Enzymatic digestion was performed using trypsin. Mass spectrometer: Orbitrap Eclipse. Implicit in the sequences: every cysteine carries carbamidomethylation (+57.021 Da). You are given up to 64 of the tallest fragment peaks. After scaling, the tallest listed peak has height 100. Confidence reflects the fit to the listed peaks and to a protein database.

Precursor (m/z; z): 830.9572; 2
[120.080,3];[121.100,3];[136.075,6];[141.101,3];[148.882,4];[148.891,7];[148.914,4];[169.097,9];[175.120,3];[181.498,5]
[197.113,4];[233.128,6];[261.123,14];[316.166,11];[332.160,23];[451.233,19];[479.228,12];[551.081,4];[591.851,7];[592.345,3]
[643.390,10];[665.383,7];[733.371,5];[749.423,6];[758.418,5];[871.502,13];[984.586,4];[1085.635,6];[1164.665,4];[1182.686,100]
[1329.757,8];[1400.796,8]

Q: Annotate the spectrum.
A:
175.120	y1
643.390	y5
758.418	y6
871.502	y7
984.586	y8
1085.635	y9
1182.686	y10
591.851	y10^2
1329.757	y11
665.383	y11^2
1400.796	y12
749.423	y13^2
261.123	b2
332.160	b3
479.228	b4
233.128	a2
451.233	a4
141.101	int PA-28
169.097	int PA
316.166	int PAF
120.080	imm F
136.075	imm Y

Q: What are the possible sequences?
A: YPAFPTILDINQIR
Chance of being right: 0.99
Other possibilities: none in contention

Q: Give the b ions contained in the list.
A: b2, b3 and b4.

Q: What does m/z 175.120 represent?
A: m/z: 175.120 | Ion: y1 | Description: the last residue (R), charge 1+

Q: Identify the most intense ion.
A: m/z 1182.686: y10, the last 10 residues (PTILDINQIR), charge 1+.